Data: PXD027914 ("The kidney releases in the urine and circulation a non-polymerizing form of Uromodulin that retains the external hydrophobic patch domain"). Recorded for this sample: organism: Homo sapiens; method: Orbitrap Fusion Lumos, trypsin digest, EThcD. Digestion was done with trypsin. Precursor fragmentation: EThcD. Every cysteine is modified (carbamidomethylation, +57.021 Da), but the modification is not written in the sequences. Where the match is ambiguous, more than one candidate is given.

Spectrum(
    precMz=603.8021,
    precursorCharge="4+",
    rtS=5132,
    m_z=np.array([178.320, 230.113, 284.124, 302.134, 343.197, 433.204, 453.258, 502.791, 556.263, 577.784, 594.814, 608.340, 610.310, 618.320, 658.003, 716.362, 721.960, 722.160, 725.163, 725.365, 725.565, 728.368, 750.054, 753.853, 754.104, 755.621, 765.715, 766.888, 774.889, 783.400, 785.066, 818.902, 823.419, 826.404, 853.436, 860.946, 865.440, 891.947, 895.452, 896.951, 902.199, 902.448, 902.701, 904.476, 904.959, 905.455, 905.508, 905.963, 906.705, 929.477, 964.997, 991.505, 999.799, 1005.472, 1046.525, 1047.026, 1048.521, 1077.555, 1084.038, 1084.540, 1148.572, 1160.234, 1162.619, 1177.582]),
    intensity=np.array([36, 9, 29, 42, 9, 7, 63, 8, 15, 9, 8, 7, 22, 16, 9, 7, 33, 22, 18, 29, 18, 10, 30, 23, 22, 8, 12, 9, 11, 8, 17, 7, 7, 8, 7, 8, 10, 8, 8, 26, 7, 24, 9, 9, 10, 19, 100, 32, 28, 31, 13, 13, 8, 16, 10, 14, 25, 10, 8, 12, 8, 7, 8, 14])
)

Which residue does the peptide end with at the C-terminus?
That is tyrosine (Y).

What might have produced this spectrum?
{"TQADYIGVTVEGPFKPHAYRY": "90%"}

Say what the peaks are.
230.113 [b(2)], 284.124 [b(3)-NH3], 433.204 [c(4)], 556.263 [z(4)], 610.310 [z(10)^2], 618.320 [y(10)^2], 728.368 [y(19)^3], 750.054 [c(20)^3], 765.715 [z(20)^3], 774.889 [z(13)^2], 860.946 [y(15)^2], 865.440 [c(8)], 929.477 [c(17)^2], 964.997 [c(18)^2], 1046.525 [c(19)^2], 1047.026 [c(19)^2 iso1], 1048.521 [b(10)], 1084.038 [z(19)^2], 1084.540 [z(19)^2 iso1], 1177.582 [b(11)]

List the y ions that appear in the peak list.
y10, y15 and y19.